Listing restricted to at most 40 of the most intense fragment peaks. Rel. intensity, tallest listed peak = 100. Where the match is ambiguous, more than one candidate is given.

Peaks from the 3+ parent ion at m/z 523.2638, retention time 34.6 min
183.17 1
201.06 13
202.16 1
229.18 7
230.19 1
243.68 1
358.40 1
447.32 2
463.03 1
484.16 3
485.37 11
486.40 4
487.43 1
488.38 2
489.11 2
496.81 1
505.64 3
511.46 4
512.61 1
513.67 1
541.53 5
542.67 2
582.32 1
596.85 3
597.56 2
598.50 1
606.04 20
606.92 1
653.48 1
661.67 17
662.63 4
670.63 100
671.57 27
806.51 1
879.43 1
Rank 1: DLEEDHAC(+57.02)IPIKK [0.90]
PTMs: carbamidomethylation on C8; Calculated monoisotopic mass: 1566.7712 Da; Mass error: -1.0 ppm; Explained intensity: 74%; Bond coverage: 5 of 12; Measured neutral mass: 1566.770 Da; Order taken from the database: D1-L2, H6-I9, P10-K13
Peak labels:
183.17 1 n/a
201.06 13 a2
202.16 1 n/a
229.18 7 b2
230.19 1 n/a
243.68 1 n/a
358.40 1 n/a
447.32 2 y11^3+
463.03 1 n/a
484.16 3 y8^2+
485.37 11 y4
486.40 4 y4 isotope
487.43 1 n/a
488.38 2 n/a
489.11 2 n/a
496.81 1 n/a
505.64 3 n/a
511.46 4 n/a
512.61 1 n/a
513.67 1 n/a
541.53 5 y9^2+
542.67 2 n/a
582.32 1 n/a
596.85 3 y10-H2O^2+
597.56 2 n/a
598.50 1 n/a
606.04 20 y10^2+
606.92 1 n/a
653.48 1 n/a
661.67 17 y11-H2O^2+ or y11-NH3^2+
662.63 4 n/a
670.63 100 y11^2+
671.57 27 n/a
806.51 1 n/a
879.43 1 n/a

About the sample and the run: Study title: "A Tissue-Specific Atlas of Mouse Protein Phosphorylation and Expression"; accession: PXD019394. The sample comes from Mus musculus. Recorded for this sample: run type: fraction series; material: brain; extract: whole proteome, in-gel tryptic digest; fraction: 5. Digestion: trypsin. Instrument = LTQ Orbitrap; fragmentation = CID. Fragment m/z values are accurate only to about 0.5.